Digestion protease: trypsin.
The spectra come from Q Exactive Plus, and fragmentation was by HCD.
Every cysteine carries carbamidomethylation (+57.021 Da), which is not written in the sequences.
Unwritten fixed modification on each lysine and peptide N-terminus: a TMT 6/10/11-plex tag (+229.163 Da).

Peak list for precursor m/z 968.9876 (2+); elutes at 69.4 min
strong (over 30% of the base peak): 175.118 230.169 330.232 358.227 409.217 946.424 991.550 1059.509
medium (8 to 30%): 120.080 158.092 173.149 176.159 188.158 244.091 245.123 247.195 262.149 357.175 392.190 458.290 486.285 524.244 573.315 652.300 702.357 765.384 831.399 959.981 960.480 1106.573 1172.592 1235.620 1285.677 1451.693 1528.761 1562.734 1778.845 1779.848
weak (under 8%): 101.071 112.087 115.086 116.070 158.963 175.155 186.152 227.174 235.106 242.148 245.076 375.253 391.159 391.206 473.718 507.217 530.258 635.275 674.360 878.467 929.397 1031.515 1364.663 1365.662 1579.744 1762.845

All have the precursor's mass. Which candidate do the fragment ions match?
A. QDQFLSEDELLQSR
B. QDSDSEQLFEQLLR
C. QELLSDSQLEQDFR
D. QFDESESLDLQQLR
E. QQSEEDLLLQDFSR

Choose E, QQSEEDLLLQDFSR. Matched b and y ions by option: 5 for A, 4 for B, 4 for C, 4 for D and 24 for E.

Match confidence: very strong
Peak labels:
  409.22 y3
  230.17 cleaved tag
  946.42 b6
  358.23 b1
  991.55 y8
  175.12 y1
  330.23 a1
  1059.51 b7
  486.29 b2
  960.48 precursor-NH3^2
  1172.59 b8
  702.36 b4
  245.12 y2-NH3
  1451.69 y12
  959.98 precursor-H2O^2
  765.38 y6
  120.08 F immonium
  158.09 y1-NH3
  1528.76 b11
  831.40 b5
  573.32 b3
  262.15 y2
  1106.57 y9
  524.24 y4
  458.29 a2
  652.30 y5
  1235.62 y10
  1285.68 b9
  1562.73 y13-NH3
  392.19 y3-NH3
  244.09 int QD
  357.18 int LQD
  878.47 y7
  235.11 int FS
  1579.74 y13
  507.22 y4-NH3
  242.15 int LQ
  674.36 a4
  391.21 y3-H2O
  929.40 b6-NH3
  1365.66 y11+i
  1762.85 b13
  101.07 Q immonium
  112.09 R-NH3 immonium
  1364.66 y11
  245.08 int ED
  1031.52 a7
  635.28 y5-NH3
  227.17 int LL
  391.16 int QDF